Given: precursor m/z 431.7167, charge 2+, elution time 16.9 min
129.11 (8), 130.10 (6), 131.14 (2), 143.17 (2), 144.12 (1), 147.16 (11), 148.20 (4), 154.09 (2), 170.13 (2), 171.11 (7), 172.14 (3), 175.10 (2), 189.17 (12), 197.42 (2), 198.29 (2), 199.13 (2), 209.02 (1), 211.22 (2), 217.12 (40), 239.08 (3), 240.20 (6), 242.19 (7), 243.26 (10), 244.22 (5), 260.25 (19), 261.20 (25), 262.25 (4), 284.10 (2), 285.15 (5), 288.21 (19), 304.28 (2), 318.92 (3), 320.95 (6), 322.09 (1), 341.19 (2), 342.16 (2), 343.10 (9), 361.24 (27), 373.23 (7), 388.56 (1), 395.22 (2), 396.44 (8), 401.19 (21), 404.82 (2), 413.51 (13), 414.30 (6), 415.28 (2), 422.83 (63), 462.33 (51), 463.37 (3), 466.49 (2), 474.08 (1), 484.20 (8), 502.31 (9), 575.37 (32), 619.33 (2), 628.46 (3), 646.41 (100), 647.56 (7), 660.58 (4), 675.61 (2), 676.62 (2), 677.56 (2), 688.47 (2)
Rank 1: SEALTGER (firm)
Modifications: none
Theoretical neutral mass: 861.4192 Da
Mass error: -0.4 ppm
Matched intensity: 68%
Bond coverage: 5 of 7
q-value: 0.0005
Measured neutral mass: 861.419 Da
Residues the ladder does not order: S1-E2, E7-R8
Interpreted peaks: 304.28 = y2; 361.24 = y3; 462.33 = y4; 575.37 = y5; 646.41 = y6; 217.12 = b2; 288.21 = b3; 401.19 = b4; 502.31 = b5; 628.46 = y6-H2O; 484.20 = b5-H2O; 189.17 = a2; 260.25 = a3; 373.23 = a4; 422.83 = prec-H2O++; 463.37 = y4 13C; 647.56 = y6 13C

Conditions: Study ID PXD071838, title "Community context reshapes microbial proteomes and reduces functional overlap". Seven gut bacterial species were grown in YCFA medium with wheat straw fiber or fructose as single cultures, pairwise cultures and four-member consortia to test how community partners reshape each species' proteome. Cell pellets and culture supernatants were profiled by GeLC-MS/MS or fractionated shotgun proteomics. Protease used: trypsin. Fragmentation by CID. Fragments were measured at unit resolution, so match them within 0.5 m/z.